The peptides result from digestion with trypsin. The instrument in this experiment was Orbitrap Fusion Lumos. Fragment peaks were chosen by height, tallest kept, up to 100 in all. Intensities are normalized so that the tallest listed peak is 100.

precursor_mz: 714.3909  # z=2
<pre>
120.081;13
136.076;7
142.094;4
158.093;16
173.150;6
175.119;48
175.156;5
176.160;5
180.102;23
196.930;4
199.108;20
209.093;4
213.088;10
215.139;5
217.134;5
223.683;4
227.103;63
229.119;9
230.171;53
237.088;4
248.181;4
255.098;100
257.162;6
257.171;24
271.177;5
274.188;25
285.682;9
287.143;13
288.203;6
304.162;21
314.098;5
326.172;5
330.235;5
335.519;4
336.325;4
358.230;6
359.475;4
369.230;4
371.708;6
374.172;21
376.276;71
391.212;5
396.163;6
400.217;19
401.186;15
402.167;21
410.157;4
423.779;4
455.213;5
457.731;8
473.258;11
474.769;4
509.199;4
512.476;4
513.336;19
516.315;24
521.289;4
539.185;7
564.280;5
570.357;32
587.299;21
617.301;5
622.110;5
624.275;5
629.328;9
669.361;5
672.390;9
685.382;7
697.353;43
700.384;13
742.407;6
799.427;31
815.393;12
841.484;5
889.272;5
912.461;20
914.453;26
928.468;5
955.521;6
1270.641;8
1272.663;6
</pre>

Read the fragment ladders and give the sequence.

The precursor has m/z 714.3909 and charge 2+, which gives a neutral mass of 1426.767 Da.

From the C-terminus, the y series, with water plus one proton (19.018) as its origin:
y1 175.119: +156.101 = R
y2 274.188: +99.069 = V
y4 516.315: +242.127 = tentatively E + L/I, order unknown
y(n) 841.484: +325.169 = a gap (residues unknown)
y(n) 955.521: +114.037 = N
Remainder from the last y ion to MH+: 472.25 = tentatively D + Q, or E + N, or G + W, after taking off the terminal +229.16, order unknown

b ions: N-terminus first, starting mass one proton (1.007):
b1 358.230: +357.223 = Q with the terminal +229.16
b2 473.258: +115.028 = D
b3 587.299: +114.041 = N
b4 700.384: +113.085 = L/I
b6 912.461: +212.077 = tentatively D + P, order unknown

These steps get as far as (tmt)-QDNL[gap 212.077][gap 242.127]VR, leaving the gaps open. I and L are not distinguished.

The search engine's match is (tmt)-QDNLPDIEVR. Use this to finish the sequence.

PD weighs 212.080, for the gap of 212.077.
IE weighs 242.127, for the gap of 242.127.
The peptide's calculated mass is 1426.762 Da.

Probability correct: 0.99
Peak labels: {"cleaved tag": 230.171, "y1": 175.119, "y2": 274.188, "y4": 516.315, "b3": 587.299, "b6": 912.461, "y1-NH3": 158.093, "b4": 700.384, "b2": 473.258, "a4": 672.390, "b1": 358.230, "y2-NH3": 257.162, "y8": 955.521, "a1": 330.235, "y7": 841.484}